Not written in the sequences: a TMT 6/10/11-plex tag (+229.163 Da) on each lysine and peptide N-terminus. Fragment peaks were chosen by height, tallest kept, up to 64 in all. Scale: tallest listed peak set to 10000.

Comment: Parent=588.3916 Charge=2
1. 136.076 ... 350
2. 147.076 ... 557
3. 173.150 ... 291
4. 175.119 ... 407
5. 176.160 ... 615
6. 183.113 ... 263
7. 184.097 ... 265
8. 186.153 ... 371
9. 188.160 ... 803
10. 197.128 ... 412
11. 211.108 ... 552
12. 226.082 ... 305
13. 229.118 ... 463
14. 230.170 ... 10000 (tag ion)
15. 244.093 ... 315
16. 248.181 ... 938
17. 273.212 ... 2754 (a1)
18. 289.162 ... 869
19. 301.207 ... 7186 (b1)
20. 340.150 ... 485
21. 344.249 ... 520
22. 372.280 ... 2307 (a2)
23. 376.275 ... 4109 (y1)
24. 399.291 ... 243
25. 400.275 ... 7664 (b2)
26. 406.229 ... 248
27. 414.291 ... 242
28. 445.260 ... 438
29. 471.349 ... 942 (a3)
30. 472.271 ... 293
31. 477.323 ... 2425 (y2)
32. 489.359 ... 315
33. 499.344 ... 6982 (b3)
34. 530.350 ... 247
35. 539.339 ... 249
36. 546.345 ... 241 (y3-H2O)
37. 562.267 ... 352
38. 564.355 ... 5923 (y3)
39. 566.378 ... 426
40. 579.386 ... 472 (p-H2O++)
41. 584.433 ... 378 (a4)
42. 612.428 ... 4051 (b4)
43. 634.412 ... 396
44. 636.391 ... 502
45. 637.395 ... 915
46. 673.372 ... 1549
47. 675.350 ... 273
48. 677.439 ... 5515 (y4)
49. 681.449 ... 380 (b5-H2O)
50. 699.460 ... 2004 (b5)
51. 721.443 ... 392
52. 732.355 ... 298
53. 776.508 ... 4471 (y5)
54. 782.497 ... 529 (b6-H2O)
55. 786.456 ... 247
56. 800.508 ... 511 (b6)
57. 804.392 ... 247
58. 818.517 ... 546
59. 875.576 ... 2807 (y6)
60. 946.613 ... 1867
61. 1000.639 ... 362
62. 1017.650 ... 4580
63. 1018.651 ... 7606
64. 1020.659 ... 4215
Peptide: AVVLSTK (confident)
Formula: C48[13C]8H100N10[15N]2O14
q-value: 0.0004
Protein match: Apolipoprotein lipid transfer particle (Apoltp, Q7KTG2)
Neutral mass: 1174.769 Da
Order not shown by the fragments: none

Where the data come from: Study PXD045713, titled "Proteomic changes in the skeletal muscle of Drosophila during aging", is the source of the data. Source organism: Drosophila melanogaster. Conditions of this sample: run type: fraction series; strain: w1118; material: thorax (skeletal muscle), male; mixed conditions: age 1 week and 8 weeks; fraction: 8. Proteins were cut into peptides with trypsin. Instrument = Orbitrap Fusion; fragmentation = HCD.